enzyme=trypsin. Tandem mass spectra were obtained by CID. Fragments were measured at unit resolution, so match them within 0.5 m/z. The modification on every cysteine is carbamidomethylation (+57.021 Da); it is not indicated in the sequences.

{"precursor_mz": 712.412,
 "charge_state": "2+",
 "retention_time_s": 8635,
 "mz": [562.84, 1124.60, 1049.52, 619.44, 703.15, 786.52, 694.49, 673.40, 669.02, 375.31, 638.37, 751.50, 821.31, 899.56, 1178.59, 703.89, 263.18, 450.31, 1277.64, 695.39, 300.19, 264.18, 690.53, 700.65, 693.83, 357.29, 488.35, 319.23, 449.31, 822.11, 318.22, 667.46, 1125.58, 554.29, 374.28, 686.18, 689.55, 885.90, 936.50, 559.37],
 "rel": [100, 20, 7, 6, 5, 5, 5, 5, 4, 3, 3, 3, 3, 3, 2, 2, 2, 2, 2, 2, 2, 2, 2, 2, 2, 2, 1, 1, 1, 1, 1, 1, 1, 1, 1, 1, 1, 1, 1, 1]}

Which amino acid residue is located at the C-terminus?
The residue is lysine (K).

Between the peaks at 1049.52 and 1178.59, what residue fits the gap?
Gap 129.07: glutamate (E), residue mass 129.04.

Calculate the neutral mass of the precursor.
Subtract 1.00728 from the m/z and multiply the result by 2: 1422.809 Da.

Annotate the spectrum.
y3 (375.31); y4 (488.35); y5 (559.37); y6 (673.40); y7 (786.52); y8 (899.56); y8++ (450.31); y10 (1124.60); y10++ (562.84); y11++ (619.44); b6 (638.37); b7 (751.50); b9 (936.50); b10 (1049.52); b11 (1178.59); b12 (1277.64); y10 13C (1125.58)

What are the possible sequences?
1. DALPQILNALEVK - secure, 99%

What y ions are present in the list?
y3, y4, y5, y6, y7, y8, y10 and y11.

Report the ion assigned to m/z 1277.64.
m/z 1277.64, ion b12, the first 12 residues (DALPQILNALEV), charge 1+.

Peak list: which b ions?
b6, b7, b9, b10, b11 and b12.

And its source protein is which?
ATP synthase subunit beta (A0A8W8M9U1), residues 75 to 87 (other genes whose proteins hold it: 2).